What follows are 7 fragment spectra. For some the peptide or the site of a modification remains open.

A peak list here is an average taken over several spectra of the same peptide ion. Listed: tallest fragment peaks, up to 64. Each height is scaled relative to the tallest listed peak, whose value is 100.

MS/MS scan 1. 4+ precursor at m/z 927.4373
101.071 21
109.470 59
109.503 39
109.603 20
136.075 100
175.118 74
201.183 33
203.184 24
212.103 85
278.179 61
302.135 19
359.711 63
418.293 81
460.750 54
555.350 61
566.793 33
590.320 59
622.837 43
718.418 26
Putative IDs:
- (itraq8)-IHYMAPNIYC(cam)C(cam)GAGTAADTEAVTDMVSSQLR - weak
Annotation: [(175.118, "y(1)+"), (590.320, "y(5)+"), (418.293, "b(1)+"), (555.350, "b(2)+"), (278.179, "b(2)++"), (718.418, "b(3)+"), (359.711, "b(3)++"), (460.750, "b(5)++"), (622.837, "b(8)++"), (212.103, "PN internal"), (302.135, "TEA internal"), (101.071, "immonium Q"), (136.075, "immonium Y")]

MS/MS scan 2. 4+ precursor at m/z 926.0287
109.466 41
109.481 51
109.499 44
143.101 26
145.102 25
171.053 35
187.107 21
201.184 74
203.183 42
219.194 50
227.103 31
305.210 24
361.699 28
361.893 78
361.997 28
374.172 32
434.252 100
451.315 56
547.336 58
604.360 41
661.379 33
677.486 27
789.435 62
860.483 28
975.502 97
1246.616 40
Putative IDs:
- (itraq8)-ELGGQADVDGFLVGGASLK(itraq8)PEFIDIIK(itraq8) - strong
Calculated monoisotopic mass: 3700.0855 Da
Annotation: [(451.315, "y(1)+"), (677.486, "y(3)+"), (434.252, "b(1)+"), (547.336, "b(2)+"), (604.360, "b(3)+"), (661.379, "b(4)+"), (789.435, "b(5)+"), (860.483, "b(6)+"), (975.502, "b(7)+"), (1246.616, "b(10)+"), (227.103, "PE internal"), (374.172, "PEF internal"), (305.210, "whole tag")]

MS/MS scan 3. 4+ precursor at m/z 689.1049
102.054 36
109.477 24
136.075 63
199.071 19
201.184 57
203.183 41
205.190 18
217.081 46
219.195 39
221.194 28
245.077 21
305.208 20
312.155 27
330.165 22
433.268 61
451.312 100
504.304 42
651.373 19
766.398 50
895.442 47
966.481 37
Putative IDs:
- (itraq8)-QAFDEAISELDTLGEESYK(itraq8) - strong
Calculated monoisotopic mass: 2752.3904 Da
Annotation: [(451.312, "y(1)+"), (433.268, "b(1)+"), (504.304, "b(2)+"), (651.373, "b(3)+"), (766.398, "b(4)+"), (895.442, "b(5)+"), (966.481, "b(6)+"), (199.071, "SE-H2O internal"), (217.081, "SE internal"), (245.077, "DE internal"), (312.155, "ISE-H2O internal"), (330.165, "ISE internal"), (102.054, "immonium E"), (136.075, "immonium Y"), (305.208, "whole tag")]

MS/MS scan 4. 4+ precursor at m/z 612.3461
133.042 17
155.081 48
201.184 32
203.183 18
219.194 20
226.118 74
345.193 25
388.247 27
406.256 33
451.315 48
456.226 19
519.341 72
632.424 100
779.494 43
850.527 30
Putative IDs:
- (itraq8)-TILFAVPGAFTPTC(cam)SQK(itraq8) - strong
Calculated monoisotopic mass: 2445.3551 Da
Annotation: [(451.315, "y(1)+"), (406.256, "b(1)+"), (519.341, "b(2)+"), (632.424, "b(3)+"), (779.494, "b(4)+"), (850.527, "b(5)+"), (155.081, "PG internal"), (226.118, "PGA internal"), (133.042, "immonium C(cam)")]

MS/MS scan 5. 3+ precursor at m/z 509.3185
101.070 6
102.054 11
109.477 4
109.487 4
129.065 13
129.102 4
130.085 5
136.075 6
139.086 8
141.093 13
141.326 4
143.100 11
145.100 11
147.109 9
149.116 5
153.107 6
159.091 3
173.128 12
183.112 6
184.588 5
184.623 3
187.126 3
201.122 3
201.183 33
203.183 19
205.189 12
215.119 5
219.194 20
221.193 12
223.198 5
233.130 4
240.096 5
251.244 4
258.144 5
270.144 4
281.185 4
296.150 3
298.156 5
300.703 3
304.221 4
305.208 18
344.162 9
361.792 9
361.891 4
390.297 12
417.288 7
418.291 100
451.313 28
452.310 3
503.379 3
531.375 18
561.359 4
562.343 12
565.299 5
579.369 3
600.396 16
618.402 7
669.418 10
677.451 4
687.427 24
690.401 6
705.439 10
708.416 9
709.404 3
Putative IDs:
- (itraq8)-IISSIEQK(itraq8) - moderate
- (itraq8)-ILSSIEQK(itraq8) - very weak
Leucine and isoleucine cannot be told apart here.
Annotation (best match): [(451.313, "y(1)+"), (579.369, "y(2)+"), (708.416, "y(3)+"), (418.291, "b(1)+"), (531.375, "b(2)+"), (618.402, "b(3)+"), (705.439, "b(4)+"), (561.359, "y(2)-H2O+"), (562.343, "y(2)-NH3+"), (690.401, "y(3)-H2O+"), (600.396, "b(3)-H2O+"), (687.427, "b(4)-H2O+"), (390.297, "a(1)+"), (503.379, "a(2)+"), (677.451, "a(4)+"), (101.070, "immonium Q"), (102.054, "immonium E"), (305.208, "whole tag"), (452.310, "y(1)+ 13C")]

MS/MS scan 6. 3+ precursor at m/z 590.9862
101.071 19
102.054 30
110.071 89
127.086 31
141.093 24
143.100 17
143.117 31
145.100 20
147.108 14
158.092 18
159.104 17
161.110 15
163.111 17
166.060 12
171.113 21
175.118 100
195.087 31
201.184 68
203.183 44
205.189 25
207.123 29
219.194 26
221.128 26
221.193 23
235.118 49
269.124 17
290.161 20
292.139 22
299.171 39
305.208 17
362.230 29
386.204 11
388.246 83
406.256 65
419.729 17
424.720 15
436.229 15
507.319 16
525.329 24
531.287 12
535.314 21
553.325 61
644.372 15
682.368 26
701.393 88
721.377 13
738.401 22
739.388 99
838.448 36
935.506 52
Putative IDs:
- (itraq8)-TFQ(deam)GPPHGIQVER - very strong
Calculated monoisotopic mass: 1769.9367 Da
Annotation: [(175.118, "y(1)+"), (531.287, "y(4)+"), (644.372, "y(5)+"), (701.393, "y(6)+"), (838.448, "y(7)+"), (419.729, "y(7)++"), (935.506, "y(8)+"), (406.256, "b(1)+"), (553.325, "b(2)+"), (682.368, "b(3)+"), (739.388, "b(4)+"), (158.092, "y(1)-NH3+"), (386.204, "y(3)-NH3+"), (535.314, "b(2)-H2O+"), (721.377, "b(4)-H2O+"), (525.329, "a(2)+"), (143.117, "GI-CO internal"), (171.113, "GI internal"), (195.087, "HG internal"), (207.123, "PH-CO internal"), (235.118, "PH internal"), (292.139, "PHG internal"), (299.171, "GIQ internal"), (436.229, "HGIQ internal"), (101.071, "immonium Q"), (102.054, "immonium E"), (110.071, "immonium H"), (305.208, "whole tag")]

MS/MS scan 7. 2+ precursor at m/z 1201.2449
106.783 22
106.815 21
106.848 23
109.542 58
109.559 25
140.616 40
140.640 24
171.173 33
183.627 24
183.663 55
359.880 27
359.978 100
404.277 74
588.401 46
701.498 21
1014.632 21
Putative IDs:
- (itraq8)-VAILGAAGGIGQPLALLMK(itraq8) - weak
Annotation: [(404.277, "b(1)+"), (588.401, "b(3)+"), (701.498, "b(4)+"), (1014.632, "b(9)+")]

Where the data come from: The biological source of the sample is Arabidopsis thaliana. Ions fragmented via HCD.